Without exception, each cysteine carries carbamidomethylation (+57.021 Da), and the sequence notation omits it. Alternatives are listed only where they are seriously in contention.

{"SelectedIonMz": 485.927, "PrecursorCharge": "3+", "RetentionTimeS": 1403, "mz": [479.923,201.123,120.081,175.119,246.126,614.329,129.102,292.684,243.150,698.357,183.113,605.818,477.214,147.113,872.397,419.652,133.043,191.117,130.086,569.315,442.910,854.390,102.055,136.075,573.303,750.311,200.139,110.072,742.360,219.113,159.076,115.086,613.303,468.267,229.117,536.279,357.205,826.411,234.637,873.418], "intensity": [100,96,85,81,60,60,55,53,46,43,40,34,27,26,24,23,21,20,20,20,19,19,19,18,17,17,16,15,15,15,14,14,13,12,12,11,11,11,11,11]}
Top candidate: EVSAAREEVPGRR
Estimated confidence: secure, 99%
Modifications: none; Elemental formula: C59H102N22O21; Calculated mass: 1454.7590 Da; Matched intensity: 48%; Bonds covered: 7 of 12; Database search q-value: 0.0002
Annotated peaks: 102.055 is a1; 159.076 is int SA; 175.119 is y1; 201.123 is a2; 229.117 is b2; 234.637 is y4-NH3^2+; 243.150 is y4^2+; 292.684 is y5^2+; 357.205 is y6^2+; 442.910 is y12^3+; 468.267 is y4-NH3; 479.923 is precursor-H2O^3+; 605.818 is y11-NH3^2+; 614.329 is b6; 854.390 is b8-H2O

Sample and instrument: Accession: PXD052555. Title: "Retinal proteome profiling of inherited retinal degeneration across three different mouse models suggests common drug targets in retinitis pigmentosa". Material from Mus musculus was analysed. Retinal proteomes of inherited retinal degeneration mouse models were compared with age- and sex-matched wild-type mice to find shared disease pathways and possible drug targets in retinitis pigmentosa. This set holds the rd10 cohort reared in darkness to postnatal day 28, then moved to cyclic light and sampled at postnatal day 38, with 6 rd10 and 6 wild-type retinas analysed by data-dependent acquisition. The sample: material: retina; genotype: Pde6b rd10 homozygous; health: retinitis pigmentosa model; time: postnatal day 38; setting: dark rearing to postnatal day 28, then cyclic light rearing for 9 days; sex: female. The protease used was trypsin. Spectra were acquired by HCD fragmentation; the instrument was Q Exactive.